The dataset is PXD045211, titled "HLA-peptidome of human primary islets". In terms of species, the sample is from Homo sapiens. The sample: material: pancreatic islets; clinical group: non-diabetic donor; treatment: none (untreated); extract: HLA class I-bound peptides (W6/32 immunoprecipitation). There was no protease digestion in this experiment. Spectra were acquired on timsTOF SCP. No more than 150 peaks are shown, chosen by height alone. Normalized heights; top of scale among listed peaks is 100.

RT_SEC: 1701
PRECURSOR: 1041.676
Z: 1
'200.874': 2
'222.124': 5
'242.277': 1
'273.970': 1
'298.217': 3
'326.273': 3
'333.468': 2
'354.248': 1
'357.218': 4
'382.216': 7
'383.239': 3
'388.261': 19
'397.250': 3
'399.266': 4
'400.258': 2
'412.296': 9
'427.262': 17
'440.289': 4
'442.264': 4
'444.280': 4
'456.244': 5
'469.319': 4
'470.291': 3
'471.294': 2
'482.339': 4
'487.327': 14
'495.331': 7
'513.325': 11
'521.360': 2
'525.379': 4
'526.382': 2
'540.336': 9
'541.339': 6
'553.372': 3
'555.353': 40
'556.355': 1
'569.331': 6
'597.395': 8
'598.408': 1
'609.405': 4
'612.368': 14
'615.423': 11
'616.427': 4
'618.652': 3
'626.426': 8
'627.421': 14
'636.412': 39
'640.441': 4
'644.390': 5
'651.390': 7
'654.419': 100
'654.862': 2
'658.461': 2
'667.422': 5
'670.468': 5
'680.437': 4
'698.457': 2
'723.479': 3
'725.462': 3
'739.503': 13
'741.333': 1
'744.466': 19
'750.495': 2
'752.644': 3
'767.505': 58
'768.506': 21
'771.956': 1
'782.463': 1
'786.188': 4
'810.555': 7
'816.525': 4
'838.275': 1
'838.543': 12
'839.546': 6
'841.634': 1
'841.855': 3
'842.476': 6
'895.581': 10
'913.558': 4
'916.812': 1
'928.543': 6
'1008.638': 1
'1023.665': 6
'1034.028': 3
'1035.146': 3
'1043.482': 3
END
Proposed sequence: LLAEKVLAGK 0.99
Calculated monoisotopic mass: 1040.6594 Da; Matched intensity: 65%; Bonds covered: 7 of 9; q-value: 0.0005; Source protein: Guanine nucleotide-binding protein G(s) subunit alpha isoforms short (GNAS, P63092); Position in protein: 296-305; Organism: Homo sapiens; Measured neutral mass: 1040.669 Da; Order not fixed by the main ion series: L1-A3
What each peak is:
- 388.26: y4
- 487.33: y5
- 615.42: y6
- 744.47: y7
- 298.22: b3
- 427.26: b4
- 555.35: b5
- 654.42: b6
- 767.51: b7
- 838.54: b8
- 895.58: b9
- 470.29: y5-NH3
- 598.41: y6-NH3
- 636.41: b6-H2O
- 750.50: b7-NH3
- 399.27: a4
- 626.43: a6
- 739.50: a7
- 810.56: a8
- 1023.67: p-H2O
- 357.22: EKV internal
- 412.30: KVLA internal
- 442.26: LAEK internal
- 556.36: b5 13C
- 616.43: y6 13C
- 768.51: b7 13C
- 839.55: b8 13C